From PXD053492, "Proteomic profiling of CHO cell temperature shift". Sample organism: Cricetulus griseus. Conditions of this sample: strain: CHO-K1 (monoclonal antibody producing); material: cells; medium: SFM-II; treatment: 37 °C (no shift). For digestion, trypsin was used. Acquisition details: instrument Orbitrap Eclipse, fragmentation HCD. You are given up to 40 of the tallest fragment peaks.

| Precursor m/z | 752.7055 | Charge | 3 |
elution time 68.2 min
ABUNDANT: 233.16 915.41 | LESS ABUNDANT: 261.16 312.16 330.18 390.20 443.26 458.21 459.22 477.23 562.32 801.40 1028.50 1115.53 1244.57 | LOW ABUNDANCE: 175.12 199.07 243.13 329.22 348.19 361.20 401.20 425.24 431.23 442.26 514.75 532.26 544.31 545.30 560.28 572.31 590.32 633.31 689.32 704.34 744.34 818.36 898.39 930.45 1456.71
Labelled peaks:
y1 +R 175.12
y2 +W 361.20
y4 +GN 532.26
y5 +T 633.31
y6 +A 704.34
y7 +P 801.40
y7^2+ 401.20
y8 +E 930.45
y10 +GQ 1115.53
b4 442.26
y3-17 458.21
b4-17 425.24
Proposed sequence: DKVVSVGGGIGDGGQEPATGNWR [very likely, 90%]
Chemical formula: C95H150N30O34; Intensity explained: 21%; Cleavages seen: 9 of 22; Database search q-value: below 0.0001; From protein: Dynamin-1-like protein (H671_4g12865, A0A061I1Z7); Precursor neutral mass: 2255.095 Da; Order not shown by the fragments: D1-V4, S5-G13, G14-Q15, G20-N21
Likely also present: FLESLPEEEQQR, 2+, precursor 752.87. Ions: b2 261.16, b3 390.20, y3 431.23, b4 477.23, y4 560.28, b5 590.32, y5 689.32, y7 915.41, y8 1028.50, y10 1244.57